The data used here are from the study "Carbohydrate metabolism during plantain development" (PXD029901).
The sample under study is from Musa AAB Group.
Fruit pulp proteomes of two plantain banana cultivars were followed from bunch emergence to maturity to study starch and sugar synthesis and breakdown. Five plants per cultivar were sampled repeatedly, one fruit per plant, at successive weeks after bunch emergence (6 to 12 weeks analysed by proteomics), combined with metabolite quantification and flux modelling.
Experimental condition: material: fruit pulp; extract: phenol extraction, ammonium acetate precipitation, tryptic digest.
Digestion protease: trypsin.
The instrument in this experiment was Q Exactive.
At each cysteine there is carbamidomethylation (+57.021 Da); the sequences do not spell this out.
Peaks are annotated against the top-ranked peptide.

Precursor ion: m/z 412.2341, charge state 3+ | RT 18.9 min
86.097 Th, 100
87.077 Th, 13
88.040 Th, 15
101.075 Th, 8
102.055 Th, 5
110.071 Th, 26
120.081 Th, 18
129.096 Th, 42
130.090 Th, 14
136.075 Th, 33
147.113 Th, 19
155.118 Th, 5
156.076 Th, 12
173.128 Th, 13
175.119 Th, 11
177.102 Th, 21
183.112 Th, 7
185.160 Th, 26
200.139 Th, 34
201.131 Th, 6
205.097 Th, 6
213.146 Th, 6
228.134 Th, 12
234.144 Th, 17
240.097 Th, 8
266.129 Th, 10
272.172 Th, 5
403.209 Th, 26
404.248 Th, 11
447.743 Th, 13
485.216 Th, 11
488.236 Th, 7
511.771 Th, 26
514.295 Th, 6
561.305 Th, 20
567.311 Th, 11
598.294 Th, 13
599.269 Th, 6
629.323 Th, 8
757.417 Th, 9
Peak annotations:
175.12  y1
272.17  y2
514.30  y4
629.32  y5
757.42  y6
447.74  y7++
511.77  y9++
561.31  y10++
228.13  internal-VGA
86.10  imm. L/I
88.04  imm. D
102.06  imm. E
110.07  imm. H
Possible identities: {"IVGAHKDELPR": "99%"}
Modifications: none
Calculated mass: 1233.6830 Da
Error: -2.0 ppm
Matched intensity: 39%
Backbone bonds with an ion: 8 of 10
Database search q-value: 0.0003
Protein match: Phloem sap 13 kDa protein 1 (GSMUA_134980.1, A0A804IV47)
Neutral mass: 1233.680 Da